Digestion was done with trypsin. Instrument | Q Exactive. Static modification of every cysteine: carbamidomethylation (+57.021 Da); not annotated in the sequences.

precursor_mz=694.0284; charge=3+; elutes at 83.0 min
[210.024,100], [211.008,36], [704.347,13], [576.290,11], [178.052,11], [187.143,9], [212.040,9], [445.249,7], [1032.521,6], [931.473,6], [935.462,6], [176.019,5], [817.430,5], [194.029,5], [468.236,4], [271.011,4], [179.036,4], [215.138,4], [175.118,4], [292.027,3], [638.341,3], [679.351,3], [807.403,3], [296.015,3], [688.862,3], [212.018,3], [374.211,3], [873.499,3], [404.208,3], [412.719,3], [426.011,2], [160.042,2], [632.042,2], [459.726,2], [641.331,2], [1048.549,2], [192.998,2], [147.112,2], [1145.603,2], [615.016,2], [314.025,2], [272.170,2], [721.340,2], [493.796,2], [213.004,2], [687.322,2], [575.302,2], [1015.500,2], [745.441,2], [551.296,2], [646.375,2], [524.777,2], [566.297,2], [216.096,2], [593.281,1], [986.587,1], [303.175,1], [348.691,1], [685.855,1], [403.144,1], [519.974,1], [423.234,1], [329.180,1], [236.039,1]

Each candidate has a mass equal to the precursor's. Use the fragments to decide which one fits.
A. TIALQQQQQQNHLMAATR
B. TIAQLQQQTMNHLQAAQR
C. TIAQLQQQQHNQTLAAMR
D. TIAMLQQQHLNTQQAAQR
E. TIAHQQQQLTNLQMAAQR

TIAHQQQQLTNLQMAAQR, choice E. Count of matched b and y ions: 2 for A, 5 for B, 2 for C, 5 for D and 22 for E.

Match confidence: very strong, 99%
Peak identities:
| m/z | ion |
|---|---|
| 175.118 | y(1)+ |
| 187.143 | a(2)+ |
| 215.138 | b(2)+ |
| 303.175 | y(2)+ |
| 329.180 | LTN internal |
| 374.211 | y(3)+ |
| 404.208 | b(7)++ |
| 423.234 | b(4)+ |
| 445.249 | y(4)+ |
| 459.726 | b(8)-NH3++ |
| 468.236 | b(8)++ |
| 524.777 | b(9)++ |
| 551.296 | b(5)+ |
| 566.297 | b(10)-H2O++ |
| 575.302 | b(10)++ |
| 576.290 | y(5)+ |
| 679.351 | b(6)+ |
| 687.322 | y(6)-NH3+ |
| 688.862 | b(12)++ |
| 704.347 | y(6)+ |
| 807.403 | b(7)+ |
| 817.430 | y(7)+ |
| 931.473 | y(8)+ |
| 935.462 | b(8)+ |
| 1015.500 | y(9)-NH3+ |
| 1032.521 | y(9)+ |
| 1048.549 | b(9)+ |
| 1145.603 | y(10)+ |